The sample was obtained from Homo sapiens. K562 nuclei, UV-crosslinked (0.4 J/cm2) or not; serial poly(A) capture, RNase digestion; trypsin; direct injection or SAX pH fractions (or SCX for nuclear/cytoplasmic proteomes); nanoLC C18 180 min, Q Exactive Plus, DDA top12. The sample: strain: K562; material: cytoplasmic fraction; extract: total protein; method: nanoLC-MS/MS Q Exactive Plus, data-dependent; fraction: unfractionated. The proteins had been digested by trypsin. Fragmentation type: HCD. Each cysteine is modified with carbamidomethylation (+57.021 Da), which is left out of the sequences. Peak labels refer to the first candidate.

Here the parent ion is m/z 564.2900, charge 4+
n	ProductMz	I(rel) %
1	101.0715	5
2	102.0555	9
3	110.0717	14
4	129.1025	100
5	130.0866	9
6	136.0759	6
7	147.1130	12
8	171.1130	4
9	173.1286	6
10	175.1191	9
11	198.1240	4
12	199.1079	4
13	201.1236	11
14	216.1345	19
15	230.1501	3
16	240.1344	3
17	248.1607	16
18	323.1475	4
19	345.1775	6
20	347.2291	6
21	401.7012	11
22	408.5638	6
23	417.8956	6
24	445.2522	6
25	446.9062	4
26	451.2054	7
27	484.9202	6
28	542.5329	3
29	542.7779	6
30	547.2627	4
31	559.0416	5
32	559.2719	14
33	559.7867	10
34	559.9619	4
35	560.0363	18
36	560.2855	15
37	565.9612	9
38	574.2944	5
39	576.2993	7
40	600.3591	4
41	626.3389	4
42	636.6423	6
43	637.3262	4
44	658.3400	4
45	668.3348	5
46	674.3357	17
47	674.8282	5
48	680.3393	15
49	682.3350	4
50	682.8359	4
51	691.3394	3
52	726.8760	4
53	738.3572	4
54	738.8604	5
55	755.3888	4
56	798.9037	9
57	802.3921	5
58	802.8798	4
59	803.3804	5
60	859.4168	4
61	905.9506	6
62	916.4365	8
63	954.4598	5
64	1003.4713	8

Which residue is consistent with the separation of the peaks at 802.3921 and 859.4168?
Taking the difference yields 57.0247, in agreement with glycine (G), residue mass 57.0215.

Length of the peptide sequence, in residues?
21 amino acid residues.

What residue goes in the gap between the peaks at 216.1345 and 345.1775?
The gap comes to 129.0430. The residue that fits is glutamate (E), residue mass 129.0426.

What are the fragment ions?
{"y1+ +K": 147.1130, "y2+ +T": 248.1607, "y3+ +V": 347.2291, "y5+ +ND": 576.2993, "y7+ +PE": 802.3921, "y7++": 401.7012, "y8+ +G": 859.4168, "y9+ +G": 916.4365, "y10+ +S": 1003.4713, "y13++ +QLH": 691.3394, "y14++ +K": 755.3888, "y15++ +S": 798.9037, "y16+++ +V": 565.9612, "y17++ +D": 905.9506, "y18+++ +V": 637.3262, "y19+++ +E": 680.3393, "y20++++ +K": 542.5329, "b2+ +SK": 216.1345, "b3+ +E": 345.1775, "b5+ +VD": 559.2719, "b6+ +V": 658.3400, "b11++": 626.3389, "b11+++": 417.8956, "b12+++ +S": 446.9062, "b14++ +GG": 726.8760, "b14+++": 484.9202, "b16+++ +PE": 560.2855, "b18++ +ND": 954.4598, "b18+++": 636.6423, "y1-H2O+": 129.1025, "y1-NH3+": 130.0866, "y2-H2O+": 230.1501, "y13-H2O++": 682.3350, "b2-H2O+": 198.1240, "b2-NH3+": 199.1079, "parent-H2O++++": 559.7867, "parent-NH3++++": 560.0363, "int(VT-CO)": 173.1286, "int(VT)": 201.1236, "immonium Q": 101.0715, "immonium E": 102.0555, "immonium H": 110.0717, "y13-H2O++ isotope": 682.8359}

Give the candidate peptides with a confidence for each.
SKEVDVSKQLHSGGPENDVTK, probability 99%